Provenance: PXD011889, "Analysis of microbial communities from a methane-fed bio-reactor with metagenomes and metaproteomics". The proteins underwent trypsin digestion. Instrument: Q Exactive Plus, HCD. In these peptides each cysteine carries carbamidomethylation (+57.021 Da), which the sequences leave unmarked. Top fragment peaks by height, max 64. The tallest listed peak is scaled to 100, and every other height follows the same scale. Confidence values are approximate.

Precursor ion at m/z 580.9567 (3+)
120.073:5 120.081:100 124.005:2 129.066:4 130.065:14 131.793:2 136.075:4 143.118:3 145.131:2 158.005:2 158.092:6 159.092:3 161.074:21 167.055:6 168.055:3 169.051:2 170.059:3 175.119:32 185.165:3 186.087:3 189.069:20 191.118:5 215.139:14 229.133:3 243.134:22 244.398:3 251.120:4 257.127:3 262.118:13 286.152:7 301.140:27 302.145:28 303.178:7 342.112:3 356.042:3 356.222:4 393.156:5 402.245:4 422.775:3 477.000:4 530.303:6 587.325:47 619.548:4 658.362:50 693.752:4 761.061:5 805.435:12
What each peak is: {"y1 +R": 175.119, "y2 +Q": 303.178, "y3 +V": 402.245, "y5 +GA": 530.303, "y6 +G": 587.325, "y7 +A": 658.362, "y8 +F": 805.435, "b2 +GM": 189.069, "y1-NH3": 158.092, "y2-NH3": 286.152, "a2": 161.074, "internal AG": 129.066, "internal AGG": 186.087, "internal LE-CO": 215.139, "internal LE": 243.134, "internal FN": 262.118, "internal FNM": 393.156, "imm(F)": 120.081}
Likeliest peptide: GMLELFNMFAGGAVQR
P(correct): 0.99
Molecular formula: C77H121N21O21S2 | Theoretical neutral mass: 1739.8487 Da | Mass error: -0.3 ppm | Share of listed intensity explained: 71% | Bonds covered: 8 of 15 | Neutral mass: 1739.848 Da | Order taken from the database: G1-M2, L3-M8, G12-A13